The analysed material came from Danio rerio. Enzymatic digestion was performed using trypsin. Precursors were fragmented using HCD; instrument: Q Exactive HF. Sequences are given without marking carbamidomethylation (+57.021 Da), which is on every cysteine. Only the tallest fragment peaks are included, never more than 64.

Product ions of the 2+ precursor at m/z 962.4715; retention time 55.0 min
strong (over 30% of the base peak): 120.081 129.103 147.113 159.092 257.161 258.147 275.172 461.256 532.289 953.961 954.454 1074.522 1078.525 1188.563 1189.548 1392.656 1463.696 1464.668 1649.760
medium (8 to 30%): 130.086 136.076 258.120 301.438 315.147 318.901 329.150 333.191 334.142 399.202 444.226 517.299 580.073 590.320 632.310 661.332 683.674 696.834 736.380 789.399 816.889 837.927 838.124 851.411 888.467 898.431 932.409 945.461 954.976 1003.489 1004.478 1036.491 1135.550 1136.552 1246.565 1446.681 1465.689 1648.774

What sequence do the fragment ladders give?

The precursor is at m/z 962.4715, its charge is 2+, and its neutral mass is 1922.928 Da.

y series (read from the C-terminus; start 19.018, water plus a proton):
y1 147.113: +128.095 = K
y2 275.172: +128.059 = Q
y? 661.332: +386.160 = an unassigned stretch
y? 789.399: +128.067 = Q
y? 888.467: +99.068 = V
y? 1003.489: +115.022 = D
y? 1074.522: +71.033 = A
y? 1188.563: +114.041 = N
y? 1648.774: +460.211 = an unassigned stretch
What remains between the final y ion and the whole peptide (MH+)? 275.16 = a gap, perhaps F + K

Start at 1.007 (a proton) and follow the b series from the N-terminus:
b? 333.191: +332.184 = an unassigned stretch
b? 461.256: +128.065 = Q
b? 532.289: +71.033 = A
b? 736.380: +204.091 = a gap, perhaps F + G
b? 1036.491: +300.111 = a gap, perhaps H + Y, or N + W
b? 1135.550: +99.059 = V
b? 1392.656: +257.106 = a gap, perhaps A + W, or E + Q
b? 1463.696: +71.040 = A
b? 1649.760: +186.064 = W
Remaining mass between the last b ion and MH+ - H2O: 256.17 = a gap, perhaps K + Q

b 333.191 plus y 1648.774 differs from the neutral mass plus two protons by 57.02 = G
b 1392.656 plus y 661.332 differs from the neutral mass plus two protons by 129.04 = E

Sequence with mass gaps: {275.16}GQA{204.091}NADVQEAWQK.

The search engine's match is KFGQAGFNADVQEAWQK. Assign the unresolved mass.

275.16: KF, 275.163 by calculation
204.091: GF, 204.090 by calculation
Its calculated mass is 1922.928 Da, and the precursor gives 1922.928.

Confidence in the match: confident, 99%
Fragment matches:
imm(F)	120.08
y(1)-H2O	129.10
y(1)-NH3	130.09
y(1)	147.11
imm(W)	159.09
y(2)-H2O	257.16
y(2)-NH3	258.15
y(2)	275.17
internal WQ	315.15
b(3)	333.19
b(4)-NH3	444.23
b(4)	461.26
b(5)	532.29
b(12)++	632.31
y(5)	661.33
b(13)++	696.83
b(7)	736.38
y(6)	789.40
b(15)-NH3++	816.89
y(7)	888.47
y(16)++	898.43
precursor-NH3++	953.96
precursor-NH3++ iso1	954.45
y(8)	1003.49
b(10)	1036.49
y(9)	1074.52
b(11)	1135.55
b(11) iso1	1136.55
y(10)	1188.56
b(13)	1392.66
b(14)-NH3	1446.68
b(14)	1463.70
y(15)	1648.77
b(15)	1649.76